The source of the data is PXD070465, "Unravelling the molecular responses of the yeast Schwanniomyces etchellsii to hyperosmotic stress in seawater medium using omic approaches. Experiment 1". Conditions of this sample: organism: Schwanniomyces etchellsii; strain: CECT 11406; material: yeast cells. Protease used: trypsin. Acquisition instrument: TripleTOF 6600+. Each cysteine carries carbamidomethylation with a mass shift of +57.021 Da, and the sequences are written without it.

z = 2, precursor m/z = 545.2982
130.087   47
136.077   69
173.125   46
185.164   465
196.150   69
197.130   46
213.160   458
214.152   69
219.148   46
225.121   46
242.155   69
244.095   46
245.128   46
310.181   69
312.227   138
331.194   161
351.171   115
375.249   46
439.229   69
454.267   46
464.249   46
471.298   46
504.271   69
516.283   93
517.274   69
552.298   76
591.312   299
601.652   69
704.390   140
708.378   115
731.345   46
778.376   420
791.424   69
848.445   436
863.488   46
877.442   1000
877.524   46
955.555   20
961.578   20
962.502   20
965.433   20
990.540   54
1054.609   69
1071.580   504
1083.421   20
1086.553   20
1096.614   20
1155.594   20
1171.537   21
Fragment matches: 331.194 y(3), 516.283 y(5), 778.376 y(7), 877.442 y(8), 439.229 y(8)^2+, 990.540 y(9), 213.160 b(2), 312.227 b(3), 130.087 y(1)-17, 185.164 a(2)
Best match: VIVFDGQPSK [95%]
Modifications: none; Calculated monoisotopic mass: 1088.5866 Da; Precursor error: -4.4 ppm; Intensity explained: 48%; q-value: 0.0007